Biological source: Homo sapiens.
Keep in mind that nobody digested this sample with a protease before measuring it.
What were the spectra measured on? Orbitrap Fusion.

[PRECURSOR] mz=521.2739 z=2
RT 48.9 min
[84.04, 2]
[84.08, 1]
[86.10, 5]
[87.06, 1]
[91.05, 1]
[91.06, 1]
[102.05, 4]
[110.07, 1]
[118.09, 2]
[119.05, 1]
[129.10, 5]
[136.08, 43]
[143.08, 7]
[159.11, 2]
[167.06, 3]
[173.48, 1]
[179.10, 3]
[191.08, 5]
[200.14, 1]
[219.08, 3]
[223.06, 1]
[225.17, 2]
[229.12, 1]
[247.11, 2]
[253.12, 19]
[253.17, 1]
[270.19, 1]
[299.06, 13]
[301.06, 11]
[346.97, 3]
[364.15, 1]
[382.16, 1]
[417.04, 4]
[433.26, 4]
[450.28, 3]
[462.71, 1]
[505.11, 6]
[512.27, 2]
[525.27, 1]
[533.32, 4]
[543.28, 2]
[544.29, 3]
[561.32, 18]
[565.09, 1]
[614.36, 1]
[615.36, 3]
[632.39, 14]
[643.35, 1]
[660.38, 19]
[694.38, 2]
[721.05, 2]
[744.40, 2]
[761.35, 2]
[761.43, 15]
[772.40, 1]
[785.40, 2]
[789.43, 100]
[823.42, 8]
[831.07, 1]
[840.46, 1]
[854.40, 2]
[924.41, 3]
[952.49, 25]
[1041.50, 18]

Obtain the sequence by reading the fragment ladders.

The precursor at m/z 521.2739 with charge 2+ has a neutral mass of 1040.533 Da.

Starting from a proton (1.007), the b series reads from the N-terminus:
b2 270.19: +269.18 = a gap consistent with L/I + R
b3 433.26: +163.07 = Y
b4 561.32: +128.06 = Q
b5 660.38: +99.06 = V
b6 789.43: +129.05 = E
b7 952.49: +163.06 = Y
Mass difference, last b ion to MH+ minus H2O: 71.04 = A

Putting the steps together: {269.18}YQVEYA. This is not a full sequence.

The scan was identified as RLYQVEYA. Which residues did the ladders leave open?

- RL: calculated 269.185, observed 269.18
Peptide mass: 1040.529 Da (calculated).

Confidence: 0.99
Peak assignments: L/I immonium (86.10), E immonium (102.05), Y immonium (136.08), internal VE (229.12), y2 (253.12), b2-NH3 (253.17), b2 (270.19), y3-H2O (364.15), y3 (382.16), b3 (433.26), prec-H2O++ (512.27), a4 (533.32), b4-NH3 (544.29), b4 (561.32), a5 (632.39), b5-NH3 (643.35), b5 (660.38), a6 (761.43), b6-NH3 (772.40), b6 (789.43), b7 (952.49)